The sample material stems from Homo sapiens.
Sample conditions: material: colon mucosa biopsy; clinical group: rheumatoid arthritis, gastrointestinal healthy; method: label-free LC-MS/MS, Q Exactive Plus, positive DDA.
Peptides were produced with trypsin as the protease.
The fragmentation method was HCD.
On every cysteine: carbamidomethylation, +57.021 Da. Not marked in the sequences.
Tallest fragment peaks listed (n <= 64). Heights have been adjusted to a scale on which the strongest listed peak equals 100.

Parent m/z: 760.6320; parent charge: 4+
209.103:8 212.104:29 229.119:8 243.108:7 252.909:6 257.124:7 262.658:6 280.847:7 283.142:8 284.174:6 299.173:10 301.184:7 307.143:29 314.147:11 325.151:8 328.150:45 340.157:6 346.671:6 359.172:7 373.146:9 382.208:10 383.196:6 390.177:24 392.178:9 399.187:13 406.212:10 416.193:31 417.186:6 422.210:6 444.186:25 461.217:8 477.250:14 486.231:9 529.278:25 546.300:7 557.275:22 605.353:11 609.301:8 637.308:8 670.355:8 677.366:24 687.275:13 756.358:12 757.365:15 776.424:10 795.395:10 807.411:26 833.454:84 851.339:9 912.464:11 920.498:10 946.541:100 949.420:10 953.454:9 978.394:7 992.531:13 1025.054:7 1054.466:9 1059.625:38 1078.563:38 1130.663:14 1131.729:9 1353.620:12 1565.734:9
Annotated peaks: y2 (307.14), y3 (406.21), y4 (477.25), y6 (677.37), y8 (833.45), y9 (946.54), y10 (1059.63), y11 (1130.66), internal GAN (243.11), internal ANA (257.12), internal NAI (299.17), internal GANA (314.15), internal FGAN (390.18)
Peptide: (+43.01)-LMIEMDGTENKSKFGANAILGVSLAVCK - 90%
PTMs: carbamylation on the N-terminus
Chemical formula: C130H219N35O42S3
Theoretical neutral mass: 3038.5239 Da
Precursor error: -8.2 ppm
Bond coverage: 8 of 27
Species: Homo sapiens
Measured neutral mass: 3038.499 Da
Order taken from the database: L1-N17, G21-V22, S23-L24, C27-K28